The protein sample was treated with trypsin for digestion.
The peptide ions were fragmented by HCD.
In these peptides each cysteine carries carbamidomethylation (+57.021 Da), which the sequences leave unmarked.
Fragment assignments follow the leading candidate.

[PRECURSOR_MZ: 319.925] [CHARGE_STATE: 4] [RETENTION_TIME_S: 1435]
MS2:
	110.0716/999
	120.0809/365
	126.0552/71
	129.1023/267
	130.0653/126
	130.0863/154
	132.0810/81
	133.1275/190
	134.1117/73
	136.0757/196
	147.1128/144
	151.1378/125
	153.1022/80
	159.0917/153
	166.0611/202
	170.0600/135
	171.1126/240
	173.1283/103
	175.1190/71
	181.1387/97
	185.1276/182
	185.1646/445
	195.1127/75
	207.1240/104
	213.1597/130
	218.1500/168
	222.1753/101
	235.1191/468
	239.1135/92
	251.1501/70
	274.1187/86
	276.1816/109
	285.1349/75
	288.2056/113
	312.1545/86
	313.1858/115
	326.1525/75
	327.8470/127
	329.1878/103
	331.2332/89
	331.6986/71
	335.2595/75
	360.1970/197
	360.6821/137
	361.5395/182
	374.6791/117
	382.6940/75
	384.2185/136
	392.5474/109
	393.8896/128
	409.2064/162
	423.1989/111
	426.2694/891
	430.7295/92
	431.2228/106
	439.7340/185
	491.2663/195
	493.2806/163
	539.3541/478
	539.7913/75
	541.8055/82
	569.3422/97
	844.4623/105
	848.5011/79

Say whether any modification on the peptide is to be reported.
The answer is no.

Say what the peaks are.
  147.1128 y1
  218.1500 y2
  331.2332 y3
  569.3422 y5
  844.4623 y7
  491.2663 y8 2+
  327.8470 y8 3+
  539.7913 y9 2+
  360.1970 y9 3+
  392.5474 y10 3+
  129.1023 y1-H2O
  130.0863 y1-NH3
  171.1126 a2
  110.0716 imm. H
  120.0809 imm. F

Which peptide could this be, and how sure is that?
TPPHFQTHLAK
Estimated confidence: very strong
Lower-ranked matches: none in contention

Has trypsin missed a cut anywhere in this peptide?
Zero missed sites.

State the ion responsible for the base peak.
m/z 110.0716: imm. H, the immonium ion of histidine.

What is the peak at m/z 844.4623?
That's y7 at m/z 844.4623, in other words the last 7 residues (FQTHLAK), charge 1+.